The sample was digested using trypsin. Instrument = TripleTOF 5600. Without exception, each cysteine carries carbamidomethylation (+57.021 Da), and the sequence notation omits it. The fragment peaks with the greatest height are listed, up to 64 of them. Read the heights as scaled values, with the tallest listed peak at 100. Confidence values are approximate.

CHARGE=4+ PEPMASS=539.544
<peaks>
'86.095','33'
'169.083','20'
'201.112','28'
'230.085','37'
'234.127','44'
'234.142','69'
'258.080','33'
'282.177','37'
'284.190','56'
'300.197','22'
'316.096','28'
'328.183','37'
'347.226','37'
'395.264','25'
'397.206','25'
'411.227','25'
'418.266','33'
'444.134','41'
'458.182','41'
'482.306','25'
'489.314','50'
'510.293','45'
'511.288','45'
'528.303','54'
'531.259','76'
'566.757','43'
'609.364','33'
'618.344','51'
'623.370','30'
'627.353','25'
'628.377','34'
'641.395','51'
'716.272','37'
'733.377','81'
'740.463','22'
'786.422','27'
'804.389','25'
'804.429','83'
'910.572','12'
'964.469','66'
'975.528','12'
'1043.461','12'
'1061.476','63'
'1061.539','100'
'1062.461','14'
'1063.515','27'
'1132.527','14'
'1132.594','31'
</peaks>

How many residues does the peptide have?
21 residues long.

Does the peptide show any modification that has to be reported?
No, none.

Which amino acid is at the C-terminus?
K, that is, lysine.

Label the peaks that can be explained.
* 234.142 = y2 +SK
* 347.226 = y3 +I
* 418.266 = y4 +A
* 618.344 = y6 +EA
* 733.377 = y7 +D
* 1061.476 = y10 +PCA
* 531.259 = y10++
* 1132.527 = y11 +A
* 300.197 = b3 +LSV
* 528.303 = b5 +LD
* 641.395 = b6 +L
* 740.463 = b7 +V
* 910.572 = b9 +VA
* 282.177 = b3-H2O
* 395.264 = b4-H2O
* 510.293 = b5-H2O
* 623.370 = b6-H2O
* 86.095 = imm(L/I)

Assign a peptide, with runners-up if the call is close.
1) LSVLDLVVALAPCADEAAISK (confidence 0.99)

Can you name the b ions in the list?
b3, b5, b6, b7 and b9.